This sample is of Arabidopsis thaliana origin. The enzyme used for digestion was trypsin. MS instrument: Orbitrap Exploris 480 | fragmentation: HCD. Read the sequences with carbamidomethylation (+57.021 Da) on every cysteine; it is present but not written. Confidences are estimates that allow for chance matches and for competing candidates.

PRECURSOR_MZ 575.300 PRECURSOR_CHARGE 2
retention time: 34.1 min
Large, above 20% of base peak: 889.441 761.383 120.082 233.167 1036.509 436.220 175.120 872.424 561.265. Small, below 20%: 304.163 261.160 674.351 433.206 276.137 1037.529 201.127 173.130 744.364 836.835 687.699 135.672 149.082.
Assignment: IFQSIQEER 99%
Formula: C50H80N14O17
Monoisotopic mass: 1148.5826 Da
Matched intensity: 84%
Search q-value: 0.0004
Precursor neutral mass: 1148.585 Da
Annotated peaks:
ion	m/z
y7	889.441
y6	761.383
Imm-F	120.082
a2	233.167
y8	1036.509
y7-H2O 2+	436.220
y1	175.120
y4	561.265
y2	304.163
b2	261.160
y5	674.351
y3	433.206
internal FQ	276.137